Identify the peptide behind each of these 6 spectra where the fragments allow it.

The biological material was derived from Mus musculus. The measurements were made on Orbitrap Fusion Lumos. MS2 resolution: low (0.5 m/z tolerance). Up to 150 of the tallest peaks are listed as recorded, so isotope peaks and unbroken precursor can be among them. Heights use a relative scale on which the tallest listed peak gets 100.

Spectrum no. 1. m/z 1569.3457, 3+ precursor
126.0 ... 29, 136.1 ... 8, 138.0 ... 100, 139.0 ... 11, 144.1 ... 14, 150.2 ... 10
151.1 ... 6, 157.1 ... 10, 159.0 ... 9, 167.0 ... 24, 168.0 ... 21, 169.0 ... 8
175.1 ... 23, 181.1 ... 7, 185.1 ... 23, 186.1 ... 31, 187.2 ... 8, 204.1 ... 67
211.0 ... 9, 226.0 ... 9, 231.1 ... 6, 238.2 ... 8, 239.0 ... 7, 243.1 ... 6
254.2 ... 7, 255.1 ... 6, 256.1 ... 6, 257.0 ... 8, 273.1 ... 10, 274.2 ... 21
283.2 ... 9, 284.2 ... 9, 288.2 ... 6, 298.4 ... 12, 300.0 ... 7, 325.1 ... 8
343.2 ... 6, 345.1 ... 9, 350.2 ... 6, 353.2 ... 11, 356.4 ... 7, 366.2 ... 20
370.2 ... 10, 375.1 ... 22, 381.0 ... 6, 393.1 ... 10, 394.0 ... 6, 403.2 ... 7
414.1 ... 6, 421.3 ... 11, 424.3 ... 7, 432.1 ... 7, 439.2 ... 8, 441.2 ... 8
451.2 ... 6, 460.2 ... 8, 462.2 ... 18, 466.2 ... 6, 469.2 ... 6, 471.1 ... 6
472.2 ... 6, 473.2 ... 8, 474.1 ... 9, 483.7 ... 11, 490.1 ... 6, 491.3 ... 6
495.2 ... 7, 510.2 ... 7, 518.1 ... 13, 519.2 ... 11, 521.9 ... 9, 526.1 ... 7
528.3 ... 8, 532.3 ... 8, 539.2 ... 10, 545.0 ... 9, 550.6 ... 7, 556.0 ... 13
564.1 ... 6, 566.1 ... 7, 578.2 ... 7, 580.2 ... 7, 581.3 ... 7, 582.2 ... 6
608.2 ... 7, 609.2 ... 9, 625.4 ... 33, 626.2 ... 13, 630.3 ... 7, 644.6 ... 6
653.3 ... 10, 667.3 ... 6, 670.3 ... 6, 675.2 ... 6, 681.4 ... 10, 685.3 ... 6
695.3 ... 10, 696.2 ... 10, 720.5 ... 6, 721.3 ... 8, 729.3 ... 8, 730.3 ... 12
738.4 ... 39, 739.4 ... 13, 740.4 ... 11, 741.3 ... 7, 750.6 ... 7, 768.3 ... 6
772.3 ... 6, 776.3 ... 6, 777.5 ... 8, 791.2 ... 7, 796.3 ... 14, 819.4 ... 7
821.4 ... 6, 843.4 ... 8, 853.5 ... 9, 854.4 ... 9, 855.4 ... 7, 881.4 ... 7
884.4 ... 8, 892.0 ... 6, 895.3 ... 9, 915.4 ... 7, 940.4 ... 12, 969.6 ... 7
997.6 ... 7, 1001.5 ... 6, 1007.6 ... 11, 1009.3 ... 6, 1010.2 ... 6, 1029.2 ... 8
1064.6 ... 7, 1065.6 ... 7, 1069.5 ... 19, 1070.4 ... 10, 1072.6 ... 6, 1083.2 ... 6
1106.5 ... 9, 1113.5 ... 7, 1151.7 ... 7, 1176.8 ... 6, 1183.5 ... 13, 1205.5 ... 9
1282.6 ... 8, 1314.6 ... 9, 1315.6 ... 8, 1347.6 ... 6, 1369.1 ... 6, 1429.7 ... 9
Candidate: not identified

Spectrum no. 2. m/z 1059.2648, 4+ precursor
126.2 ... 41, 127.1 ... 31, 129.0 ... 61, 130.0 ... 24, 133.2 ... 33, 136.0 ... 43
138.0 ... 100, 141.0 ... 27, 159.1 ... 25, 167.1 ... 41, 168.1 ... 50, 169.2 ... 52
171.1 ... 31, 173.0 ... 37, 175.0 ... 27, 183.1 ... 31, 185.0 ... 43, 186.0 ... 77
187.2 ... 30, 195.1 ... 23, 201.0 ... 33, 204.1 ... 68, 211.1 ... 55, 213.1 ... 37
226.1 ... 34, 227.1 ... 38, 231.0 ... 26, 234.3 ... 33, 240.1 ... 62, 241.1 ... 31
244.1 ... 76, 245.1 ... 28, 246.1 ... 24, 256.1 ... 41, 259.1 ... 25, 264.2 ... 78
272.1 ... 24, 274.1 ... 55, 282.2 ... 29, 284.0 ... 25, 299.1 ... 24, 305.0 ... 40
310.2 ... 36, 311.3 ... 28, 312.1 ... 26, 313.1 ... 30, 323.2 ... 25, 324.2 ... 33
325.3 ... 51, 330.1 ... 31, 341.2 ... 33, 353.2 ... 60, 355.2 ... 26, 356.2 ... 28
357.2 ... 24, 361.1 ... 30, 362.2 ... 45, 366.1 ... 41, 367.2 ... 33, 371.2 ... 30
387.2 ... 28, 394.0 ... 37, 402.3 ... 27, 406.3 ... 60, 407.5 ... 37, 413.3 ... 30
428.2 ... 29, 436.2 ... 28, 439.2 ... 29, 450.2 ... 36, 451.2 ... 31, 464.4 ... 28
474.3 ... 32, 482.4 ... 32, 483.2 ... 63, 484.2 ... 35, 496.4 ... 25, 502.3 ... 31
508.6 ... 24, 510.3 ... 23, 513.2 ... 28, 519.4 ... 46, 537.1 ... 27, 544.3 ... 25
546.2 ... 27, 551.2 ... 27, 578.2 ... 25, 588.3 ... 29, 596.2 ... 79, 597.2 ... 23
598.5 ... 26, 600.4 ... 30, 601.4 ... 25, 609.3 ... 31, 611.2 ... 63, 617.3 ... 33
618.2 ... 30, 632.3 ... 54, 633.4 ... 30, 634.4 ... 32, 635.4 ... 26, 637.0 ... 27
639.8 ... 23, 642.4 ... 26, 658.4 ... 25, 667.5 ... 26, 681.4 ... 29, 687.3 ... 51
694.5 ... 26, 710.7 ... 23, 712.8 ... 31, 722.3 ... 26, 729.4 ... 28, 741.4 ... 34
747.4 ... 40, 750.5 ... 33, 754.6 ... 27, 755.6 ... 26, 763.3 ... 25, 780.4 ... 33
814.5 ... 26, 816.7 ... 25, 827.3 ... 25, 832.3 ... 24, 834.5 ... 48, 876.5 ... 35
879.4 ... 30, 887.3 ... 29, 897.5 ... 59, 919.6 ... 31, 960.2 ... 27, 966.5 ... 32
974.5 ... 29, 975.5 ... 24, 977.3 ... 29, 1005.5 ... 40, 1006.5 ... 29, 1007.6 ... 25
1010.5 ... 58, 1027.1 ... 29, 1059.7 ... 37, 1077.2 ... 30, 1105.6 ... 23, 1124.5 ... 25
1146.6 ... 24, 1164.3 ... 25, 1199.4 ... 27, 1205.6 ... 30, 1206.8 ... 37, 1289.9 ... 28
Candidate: no confident match

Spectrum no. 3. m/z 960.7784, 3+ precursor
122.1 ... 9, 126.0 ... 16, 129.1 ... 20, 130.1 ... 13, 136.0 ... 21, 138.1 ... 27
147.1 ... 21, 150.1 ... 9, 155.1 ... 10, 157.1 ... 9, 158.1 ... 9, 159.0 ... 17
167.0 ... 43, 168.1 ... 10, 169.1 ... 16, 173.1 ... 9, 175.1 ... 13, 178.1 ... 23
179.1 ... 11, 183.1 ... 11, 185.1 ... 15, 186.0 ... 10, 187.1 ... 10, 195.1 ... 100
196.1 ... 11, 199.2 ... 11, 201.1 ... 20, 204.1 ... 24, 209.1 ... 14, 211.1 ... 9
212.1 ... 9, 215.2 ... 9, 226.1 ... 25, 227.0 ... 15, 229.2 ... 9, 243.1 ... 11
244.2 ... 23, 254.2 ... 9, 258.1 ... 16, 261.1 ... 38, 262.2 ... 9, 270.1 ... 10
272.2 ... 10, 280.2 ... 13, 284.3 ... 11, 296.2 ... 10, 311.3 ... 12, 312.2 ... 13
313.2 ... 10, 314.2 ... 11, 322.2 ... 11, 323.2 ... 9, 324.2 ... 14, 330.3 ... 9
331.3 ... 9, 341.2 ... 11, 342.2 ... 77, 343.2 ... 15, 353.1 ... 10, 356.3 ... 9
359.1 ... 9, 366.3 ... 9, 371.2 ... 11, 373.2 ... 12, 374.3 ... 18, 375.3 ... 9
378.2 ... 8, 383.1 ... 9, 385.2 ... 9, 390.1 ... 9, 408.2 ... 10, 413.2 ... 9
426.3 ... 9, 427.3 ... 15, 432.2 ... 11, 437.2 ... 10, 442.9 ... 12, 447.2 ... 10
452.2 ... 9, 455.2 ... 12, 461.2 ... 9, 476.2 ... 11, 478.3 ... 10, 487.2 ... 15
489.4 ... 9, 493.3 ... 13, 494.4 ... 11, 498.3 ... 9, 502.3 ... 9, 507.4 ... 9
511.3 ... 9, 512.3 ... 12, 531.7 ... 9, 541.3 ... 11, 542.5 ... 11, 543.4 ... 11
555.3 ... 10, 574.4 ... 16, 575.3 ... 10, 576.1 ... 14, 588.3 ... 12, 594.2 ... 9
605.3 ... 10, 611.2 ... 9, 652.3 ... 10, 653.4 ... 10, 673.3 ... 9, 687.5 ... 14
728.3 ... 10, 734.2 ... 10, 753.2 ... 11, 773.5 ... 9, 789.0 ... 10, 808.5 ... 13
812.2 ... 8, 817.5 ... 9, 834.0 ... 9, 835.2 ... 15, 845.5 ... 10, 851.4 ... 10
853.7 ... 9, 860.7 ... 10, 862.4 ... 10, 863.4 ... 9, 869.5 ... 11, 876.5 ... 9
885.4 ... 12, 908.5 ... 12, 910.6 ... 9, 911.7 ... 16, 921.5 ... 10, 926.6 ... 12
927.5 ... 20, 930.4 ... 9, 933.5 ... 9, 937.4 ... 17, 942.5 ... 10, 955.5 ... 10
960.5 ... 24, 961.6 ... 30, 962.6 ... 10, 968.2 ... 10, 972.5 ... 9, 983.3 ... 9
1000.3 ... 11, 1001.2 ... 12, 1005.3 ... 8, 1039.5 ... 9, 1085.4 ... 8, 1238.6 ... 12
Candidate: GHFLSS(+79.97)GSGMAHTSSPLTNEDLSLINK
Chance of being right: 35%
Other candidates: GHFLSSGSGMAHTSS(+79.97)PLTNEDLSLINK (prob. 15%); GHFLSSGS(+79.97)GMAHTSSPLTNEDLSLINK (prob. 15%); GHFLS(+79.97)SGSGMAHTSSPLTNEDLSLINK (prob. 15%)
Positional isomers that this scan does not fully resolve.
Peak labels (top candidate): y1 +K at 147.1; y2 +N at 261.1; y3 +I at 374.3; y5 +SL at 574.4; y6 +L at 687.5; b2 +GH at 195.1; b3 +F at 342.2; b4 +L at 455.2; y3-H2O at 356.3; b3-H2O at 324.2; b4-H2O at 437.2; b19-H3PO4++ at 926.6; a2 at 167.0; a3 at 314.2; y2-NH3 or y4++ at 244.2; b8++ or a4 at 427.3

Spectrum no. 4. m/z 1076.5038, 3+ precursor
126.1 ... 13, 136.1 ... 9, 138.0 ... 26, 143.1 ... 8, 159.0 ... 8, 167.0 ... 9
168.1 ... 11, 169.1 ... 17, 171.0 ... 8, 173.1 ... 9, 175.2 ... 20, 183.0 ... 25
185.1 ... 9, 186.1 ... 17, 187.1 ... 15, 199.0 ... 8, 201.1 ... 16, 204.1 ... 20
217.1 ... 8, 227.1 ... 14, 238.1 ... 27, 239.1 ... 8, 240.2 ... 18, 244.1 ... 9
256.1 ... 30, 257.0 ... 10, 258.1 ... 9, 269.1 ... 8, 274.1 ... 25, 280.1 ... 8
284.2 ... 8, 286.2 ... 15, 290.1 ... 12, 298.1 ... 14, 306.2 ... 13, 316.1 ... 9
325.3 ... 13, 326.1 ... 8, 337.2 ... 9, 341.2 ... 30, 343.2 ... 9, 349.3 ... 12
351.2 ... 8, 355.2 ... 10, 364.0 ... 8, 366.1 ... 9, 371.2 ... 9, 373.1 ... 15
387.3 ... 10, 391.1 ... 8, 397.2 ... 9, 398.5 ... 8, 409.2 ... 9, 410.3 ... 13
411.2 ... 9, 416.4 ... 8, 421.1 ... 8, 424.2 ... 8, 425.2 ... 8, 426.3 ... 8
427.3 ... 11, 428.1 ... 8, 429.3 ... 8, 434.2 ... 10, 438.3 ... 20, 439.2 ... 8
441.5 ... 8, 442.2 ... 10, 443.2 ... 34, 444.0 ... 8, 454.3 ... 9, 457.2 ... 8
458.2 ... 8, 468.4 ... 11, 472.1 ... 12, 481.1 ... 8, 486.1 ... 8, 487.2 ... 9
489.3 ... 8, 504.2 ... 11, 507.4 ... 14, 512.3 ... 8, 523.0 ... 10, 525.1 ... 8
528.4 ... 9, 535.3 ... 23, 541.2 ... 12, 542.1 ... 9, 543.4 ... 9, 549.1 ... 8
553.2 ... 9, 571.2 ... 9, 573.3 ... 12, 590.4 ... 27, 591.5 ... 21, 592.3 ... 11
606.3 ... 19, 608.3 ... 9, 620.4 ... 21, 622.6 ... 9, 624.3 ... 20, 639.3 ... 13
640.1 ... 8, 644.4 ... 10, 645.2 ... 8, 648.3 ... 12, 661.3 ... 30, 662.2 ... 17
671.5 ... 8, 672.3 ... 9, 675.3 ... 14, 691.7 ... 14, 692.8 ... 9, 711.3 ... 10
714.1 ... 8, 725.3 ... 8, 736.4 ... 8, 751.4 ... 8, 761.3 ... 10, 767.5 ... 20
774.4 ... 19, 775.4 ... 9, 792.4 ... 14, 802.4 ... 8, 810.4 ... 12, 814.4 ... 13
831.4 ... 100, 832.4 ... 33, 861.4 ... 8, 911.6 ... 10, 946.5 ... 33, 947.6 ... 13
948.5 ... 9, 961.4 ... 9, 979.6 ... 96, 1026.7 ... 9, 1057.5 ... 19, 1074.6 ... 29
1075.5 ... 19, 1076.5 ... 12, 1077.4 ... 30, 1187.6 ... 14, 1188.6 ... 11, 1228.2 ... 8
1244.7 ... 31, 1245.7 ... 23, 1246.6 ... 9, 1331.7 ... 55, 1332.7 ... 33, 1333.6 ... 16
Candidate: EGSLSPASVSSDTLS(+79.97)DLGISGLQDGLAFHMR
Chance of being right: 30%
Other candidates: EGSLS(+79.97)PASVSSDTLSDLGISGLQDGLAFHMR (prob. 15%); EGSLSPASVSS(+79.97)DTLSDLGISGLQDGLAFHMR (prob. 10%); EGSLSPASVS(+79.97)SDTLSDLGISGLQDGLAFHMR (prob. 10%)
Positional isomers that this scan does not fully resolve.
Peak labels (top candidate): y1 +R at 175.2; y2 +M at 306.2; y3 +H at 443.2; y4 +F at 590.4; y5 +A at 661.3; y6 +L at 774.4; y7 +G at 831.4; y7++ at 416.4; y8 +D at 946.5; y10 +LQ at 1187.6; y11 +G at 1244.7; b3 +EGS at 274.1; b4 +L at 387.3; b6 +SP at 571.2; y3-H2O at 425.2; y4-NH3 at 573.3; y5-NH3 at 644.4; y7-NH3 at 814.4; b2-H2O at 169.1; b3-H2O at 256.1; b7-H2O at 624.3; y12 or b14 at 1331.7; y3 13C at 444.0; y5 13C at 662.2; y6 13C at 775.4; y7 13C at 832.4; y8 13C at 947.6; y10 13C at 1188.6; y11 13C at 1245.7

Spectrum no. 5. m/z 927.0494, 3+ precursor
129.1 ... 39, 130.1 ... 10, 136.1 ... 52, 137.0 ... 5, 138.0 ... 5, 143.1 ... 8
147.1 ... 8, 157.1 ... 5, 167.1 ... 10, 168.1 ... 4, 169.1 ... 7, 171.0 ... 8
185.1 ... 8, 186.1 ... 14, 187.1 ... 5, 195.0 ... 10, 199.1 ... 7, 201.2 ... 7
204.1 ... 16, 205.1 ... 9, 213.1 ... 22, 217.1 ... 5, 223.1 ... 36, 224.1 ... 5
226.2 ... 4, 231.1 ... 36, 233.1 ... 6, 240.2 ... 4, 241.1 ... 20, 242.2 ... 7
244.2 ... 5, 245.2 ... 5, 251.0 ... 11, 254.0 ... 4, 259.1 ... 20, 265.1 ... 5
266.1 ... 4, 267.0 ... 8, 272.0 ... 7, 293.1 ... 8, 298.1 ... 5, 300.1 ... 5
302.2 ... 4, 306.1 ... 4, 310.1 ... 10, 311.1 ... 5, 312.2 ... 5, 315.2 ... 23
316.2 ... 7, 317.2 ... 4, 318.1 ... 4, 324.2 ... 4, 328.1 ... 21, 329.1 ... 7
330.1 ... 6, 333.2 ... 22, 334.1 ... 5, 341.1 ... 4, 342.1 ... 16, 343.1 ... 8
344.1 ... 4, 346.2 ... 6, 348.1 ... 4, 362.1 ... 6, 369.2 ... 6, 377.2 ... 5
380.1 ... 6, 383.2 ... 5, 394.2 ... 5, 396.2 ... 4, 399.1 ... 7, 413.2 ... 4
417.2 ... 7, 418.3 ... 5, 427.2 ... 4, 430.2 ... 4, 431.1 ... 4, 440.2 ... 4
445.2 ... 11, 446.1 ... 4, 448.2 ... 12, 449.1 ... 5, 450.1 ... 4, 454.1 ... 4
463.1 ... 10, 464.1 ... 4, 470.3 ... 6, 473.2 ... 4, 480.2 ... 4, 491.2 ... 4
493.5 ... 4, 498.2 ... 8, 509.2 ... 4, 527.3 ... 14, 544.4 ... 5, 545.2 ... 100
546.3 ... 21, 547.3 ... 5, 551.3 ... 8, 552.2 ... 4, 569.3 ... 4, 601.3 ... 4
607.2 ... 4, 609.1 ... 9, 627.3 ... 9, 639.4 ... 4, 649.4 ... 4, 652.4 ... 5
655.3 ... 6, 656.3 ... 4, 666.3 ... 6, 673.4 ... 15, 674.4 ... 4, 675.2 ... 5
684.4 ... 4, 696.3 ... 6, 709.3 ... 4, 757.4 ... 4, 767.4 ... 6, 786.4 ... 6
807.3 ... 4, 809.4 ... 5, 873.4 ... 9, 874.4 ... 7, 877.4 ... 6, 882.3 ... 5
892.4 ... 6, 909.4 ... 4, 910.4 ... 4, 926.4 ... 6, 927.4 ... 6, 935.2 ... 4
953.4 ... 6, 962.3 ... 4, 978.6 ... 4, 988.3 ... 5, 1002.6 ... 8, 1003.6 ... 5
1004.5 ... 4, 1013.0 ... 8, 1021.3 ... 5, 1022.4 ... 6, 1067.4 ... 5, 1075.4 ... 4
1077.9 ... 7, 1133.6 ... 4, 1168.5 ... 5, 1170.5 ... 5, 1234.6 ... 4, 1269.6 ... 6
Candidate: unassigned

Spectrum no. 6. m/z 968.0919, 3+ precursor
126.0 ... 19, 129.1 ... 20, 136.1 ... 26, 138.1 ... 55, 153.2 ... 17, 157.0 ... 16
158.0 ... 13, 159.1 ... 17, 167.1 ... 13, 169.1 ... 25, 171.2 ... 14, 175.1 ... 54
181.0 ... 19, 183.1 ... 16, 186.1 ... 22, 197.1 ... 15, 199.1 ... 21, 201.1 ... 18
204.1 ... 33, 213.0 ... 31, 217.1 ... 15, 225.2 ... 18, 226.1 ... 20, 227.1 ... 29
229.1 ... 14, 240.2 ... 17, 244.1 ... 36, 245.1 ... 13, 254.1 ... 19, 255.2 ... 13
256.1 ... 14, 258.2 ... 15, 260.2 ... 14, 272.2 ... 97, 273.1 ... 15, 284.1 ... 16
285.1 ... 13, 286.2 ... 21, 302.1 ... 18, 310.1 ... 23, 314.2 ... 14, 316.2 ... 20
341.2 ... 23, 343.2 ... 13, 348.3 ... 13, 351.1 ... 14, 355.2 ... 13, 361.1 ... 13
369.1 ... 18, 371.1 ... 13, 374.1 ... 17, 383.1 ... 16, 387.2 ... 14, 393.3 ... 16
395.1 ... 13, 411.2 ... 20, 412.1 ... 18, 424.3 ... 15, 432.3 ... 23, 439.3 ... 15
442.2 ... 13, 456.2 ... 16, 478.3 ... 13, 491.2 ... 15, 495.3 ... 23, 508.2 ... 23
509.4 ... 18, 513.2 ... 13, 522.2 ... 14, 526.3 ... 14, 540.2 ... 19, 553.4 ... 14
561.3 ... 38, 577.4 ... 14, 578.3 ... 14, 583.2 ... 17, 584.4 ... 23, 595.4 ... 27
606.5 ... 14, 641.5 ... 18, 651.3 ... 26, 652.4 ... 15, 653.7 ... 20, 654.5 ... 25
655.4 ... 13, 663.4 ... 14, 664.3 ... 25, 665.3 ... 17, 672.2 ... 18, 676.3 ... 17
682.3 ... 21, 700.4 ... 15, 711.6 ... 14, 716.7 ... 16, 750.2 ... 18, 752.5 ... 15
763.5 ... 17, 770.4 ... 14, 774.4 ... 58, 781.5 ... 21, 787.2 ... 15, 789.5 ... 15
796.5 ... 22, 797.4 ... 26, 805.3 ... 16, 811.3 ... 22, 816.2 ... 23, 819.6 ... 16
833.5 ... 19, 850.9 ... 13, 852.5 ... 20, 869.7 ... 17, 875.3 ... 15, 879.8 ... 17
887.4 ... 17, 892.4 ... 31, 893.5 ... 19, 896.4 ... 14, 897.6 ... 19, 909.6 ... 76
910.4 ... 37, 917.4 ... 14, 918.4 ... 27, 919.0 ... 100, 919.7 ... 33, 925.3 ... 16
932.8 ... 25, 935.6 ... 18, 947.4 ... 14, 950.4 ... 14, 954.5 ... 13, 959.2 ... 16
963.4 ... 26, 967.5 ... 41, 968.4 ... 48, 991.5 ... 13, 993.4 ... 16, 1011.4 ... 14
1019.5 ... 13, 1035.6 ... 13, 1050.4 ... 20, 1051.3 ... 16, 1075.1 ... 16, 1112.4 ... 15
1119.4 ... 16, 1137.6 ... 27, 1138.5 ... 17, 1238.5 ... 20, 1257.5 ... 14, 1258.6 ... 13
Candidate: SALVHSSVETYT(+79.97)PPDTSSASEDEGSLR
Chance of being right: 85%
Other candidates: SALVHSSVET(+79.97)YTPPDTSSASEDEGSLR (prob. 15%)
Positional isomers that this scan does not fully resolve.
Modified residues: phosphorylation on T12 | Intensity explained: 21% | Species: Mus musculus | Residues the ladder does not order: S1-A2, V4-S6, S7-V8, E9-T12, P13-D15, G24-L26
Peak labels (top candidate): y1 +R at 175.1; y4 +GSL at 432.3; y5 +E at 561.3; y6 +D at 676.3; y7 +E at 805.3; y8 +S at 892.4; y9 +A at 963.4; y10 +S at 1050.4; y11 +S at 1137.6; y12 +T at 1238.5; y15++ +PPD at 774.4; b2 +SA at 159.1; b3 +L at 272.2; b6 +VHS at 595.4; b8 +SV at 781.5; b3-H2O at 254.1; b6-H2O at 577.4; a3 at 244.1; imm. Y at 136.1; y8 13C at 893.5; y10 13C at 1051.3; y11 13C at 1138.5